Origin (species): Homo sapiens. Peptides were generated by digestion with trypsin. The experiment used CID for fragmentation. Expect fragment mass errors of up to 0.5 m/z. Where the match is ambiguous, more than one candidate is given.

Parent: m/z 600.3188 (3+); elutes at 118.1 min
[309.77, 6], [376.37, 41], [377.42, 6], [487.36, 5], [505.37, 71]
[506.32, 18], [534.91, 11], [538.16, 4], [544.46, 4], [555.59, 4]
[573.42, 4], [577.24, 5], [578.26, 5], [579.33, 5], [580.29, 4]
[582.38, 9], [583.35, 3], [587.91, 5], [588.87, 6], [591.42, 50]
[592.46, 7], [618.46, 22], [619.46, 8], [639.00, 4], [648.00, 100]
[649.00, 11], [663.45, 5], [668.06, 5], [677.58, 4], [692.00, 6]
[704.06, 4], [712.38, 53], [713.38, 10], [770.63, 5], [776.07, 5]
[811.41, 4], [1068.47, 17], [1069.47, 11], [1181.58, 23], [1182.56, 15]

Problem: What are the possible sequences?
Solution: {"TFGENYVQELLEK[TMT6plex]": "99%"}

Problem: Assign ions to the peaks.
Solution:
648.00	b11^2+
505.37	y2
712.38	b6 or b12^2+
591.42	b10^2+
376.37	y1
1181.58	b10
618.46	y3
506.32	y2 13C
1068.47	b9
1182.56	b10 13C
534.91	b9^2+
1069.47	b9 13C
582.38	b10-18^2+
619.46	y3 13C
309.77	y3^2+
377.42	y1 13C
487.36	y2-18
776.07	y11^2+
639.00	b11-18^2+
544.46	y7^2+
811.41	b7

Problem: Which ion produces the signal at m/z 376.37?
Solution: m/z 376.37 is identified as y1, representing the last residue (K), charge 1+.

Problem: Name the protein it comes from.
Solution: Pyridoxal phosphate homeostasis protein (PLPBP, O94903), residues 64 to 76.

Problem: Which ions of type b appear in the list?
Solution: b7, b9, b10 and b11.

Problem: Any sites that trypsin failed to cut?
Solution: None.